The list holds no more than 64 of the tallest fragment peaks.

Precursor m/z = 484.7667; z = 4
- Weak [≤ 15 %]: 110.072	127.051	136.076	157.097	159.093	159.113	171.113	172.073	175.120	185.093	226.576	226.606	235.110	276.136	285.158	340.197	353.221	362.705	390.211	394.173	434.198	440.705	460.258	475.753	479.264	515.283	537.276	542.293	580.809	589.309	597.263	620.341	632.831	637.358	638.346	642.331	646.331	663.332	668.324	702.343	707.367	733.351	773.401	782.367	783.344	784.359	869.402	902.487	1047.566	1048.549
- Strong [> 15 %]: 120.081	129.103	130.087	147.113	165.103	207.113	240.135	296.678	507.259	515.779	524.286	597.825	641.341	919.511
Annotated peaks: 147.11: y1, 919.51: y7, 460.26: y7++, 1047.57: y8, 524.29: y8++, 597.83: y9++, 641.34: y10++, 542.29: b5, 129.10: y1-H2O, 130.09: y1-NH3, 902.49: y7-NH3, 515.78: y8-NH3++, 589.31: y9-NH3++, 632.83: y10-NH3++, 240.14: b2-H2O, 353.22: b3-H2O, 637.36: b6-H2O, 638.35: b6-NH3, 362.71: b7-H2O++, 171.11: internal IG, 172.07: internal GN, 276.14: internal FQ, 285.16: internal IGN, 340.20: internal PNK, 120.08: imm. F, 136.08: imm. Y
Assignment: EKIGNLSFQNYRPNKK (probable)
Mods: none | Chemical formula: C86H138N26O25 | Matched intensity: 60% | Cleavages seen: 6 of 15 | Observed mass: 1935.038 Da | Order taken from the database: E1-N5, N10-K15

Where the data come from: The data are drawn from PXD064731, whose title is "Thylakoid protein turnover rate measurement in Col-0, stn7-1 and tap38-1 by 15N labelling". In terms of species, the sample is from Arabidopsis thaliana. The study asks how state transitions affect thylakoid protein turnover in Arabidopsis. In vivo 15N labelling was used to measure turnover rates in wild type Col-0 and in stn7-1 and tap38-1 knockout mutants, which are locked in State I and State II respectively. Only two wild-type runs, at labelling time points T0 and T1, are present here. The sample: strain: Col-0; genotype: wild type; treatment: 15N metabolic labelling. Cleaved with trypsin. Spectra were recorded on Orbitrap Exploris 240 using HCD fragmentation.